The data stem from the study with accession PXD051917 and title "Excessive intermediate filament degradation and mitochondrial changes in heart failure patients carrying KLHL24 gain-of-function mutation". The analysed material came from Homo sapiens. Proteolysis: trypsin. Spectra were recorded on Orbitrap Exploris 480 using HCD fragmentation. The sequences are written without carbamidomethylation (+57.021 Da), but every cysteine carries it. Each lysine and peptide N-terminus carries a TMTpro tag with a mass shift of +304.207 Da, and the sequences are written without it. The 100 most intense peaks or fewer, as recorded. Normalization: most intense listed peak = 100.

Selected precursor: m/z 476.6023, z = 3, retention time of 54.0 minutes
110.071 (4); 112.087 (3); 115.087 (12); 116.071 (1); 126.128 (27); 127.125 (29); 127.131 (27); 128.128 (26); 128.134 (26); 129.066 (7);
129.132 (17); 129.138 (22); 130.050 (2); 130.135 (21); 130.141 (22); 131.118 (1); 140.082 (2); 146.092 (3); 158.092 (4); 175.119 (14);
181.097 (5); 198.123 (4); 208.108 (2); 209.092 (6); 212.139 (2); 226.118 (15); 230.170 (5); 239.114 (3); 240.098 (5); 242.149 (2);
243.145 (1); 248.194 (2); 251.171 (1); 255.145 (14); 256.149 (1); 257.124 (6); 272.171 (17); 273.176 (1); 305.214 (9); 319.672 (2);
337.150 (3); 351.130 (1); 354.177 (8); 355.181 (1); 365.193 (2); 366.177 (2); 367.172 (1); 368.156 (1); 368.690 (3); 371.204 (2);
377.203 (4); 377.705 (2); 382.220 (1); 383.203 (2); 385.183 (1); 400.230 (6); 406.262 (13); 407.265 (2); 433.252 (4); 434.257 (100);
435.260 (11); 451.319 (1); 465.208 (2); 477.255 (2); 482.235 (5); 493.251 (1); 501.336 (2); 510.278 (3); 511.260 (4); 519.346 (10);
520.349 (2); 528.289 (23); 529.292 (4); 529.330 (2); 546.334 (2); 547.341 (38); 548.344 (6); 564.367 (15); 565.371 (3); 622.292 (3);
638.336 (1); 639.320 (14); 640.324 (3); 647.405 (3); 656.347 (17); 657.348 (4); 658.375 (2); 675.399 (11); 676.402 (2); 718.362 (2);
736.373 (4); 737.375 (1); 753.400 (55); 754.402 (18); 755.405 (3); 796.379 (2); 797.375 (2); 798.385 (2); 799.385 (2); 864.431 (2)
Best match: ELQPQQQPR
P(correct): 99%
Alternative assignments: nothing close
Chemical formula: C55[13C]7H103N17[15N]2O19 | Precursor mass error: -0.2 ppm | Share of listed intensity explained: 85% | Cleavages seen: 8 of 8 | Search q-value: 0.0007 | Species: Homo sapiens | Observed mass: 1426.785 Da | Order not shown by the fragments: none
Peak identities:
y1	175.119
y2	272.171
y3	400.230
y4	528.289
y5	656.347
y6	753.400
y6 2+	377.203
b1	434.257
b2	547.341
b3	675.399
y1-NH3	158.092
y2-NH3	255.145
y3-H2O	382.220
y3-NH3	383.203
y4-H2O	510.278
y4-NH3	511.260
y5-NH3	639.320
y6-NH3	736.373
y6-NH3 2+	368.690
y7-NH3	864.431
b2-H2O	529.330
b3-NH3	658.375
a1	406.262
a2	519.346
a3	647.405
internal-QP-CO	198.123
internal-QP	226.118
internal-LQ	242.149
internal-QQ	257.124
internal-QPQ	354.177
internal-QQQ	385.183
internal-QPQQ	482.235
immonium R-NH3	112.087
cleaved tag	305.214
tag reporter	126.128
tag reporter	127.125
tag reporter	127.131
tag reporter	128.128
tag reporter	128.134
tag reporter	129.132
tag reporter	129.138
tag reporter	130.135
tag reporter	130.141
y2-NH3 isotope	256.149
y2 isotope	273.176
internal-QPQ isotope	355.181
y6 2+ isotope	377.705
a1 isotope	407.265
b1 isotope	435.260
a2 isotope	520.349
y4 isotope	529.292
b2 isotope	548.344
y5-NH3 isotope	640.324
y5 isotope	657.348
b3 isotope	676.402
y6-NH3 isotope	737.375
y6 isotope	754.402
y6 2nd isotope	755.405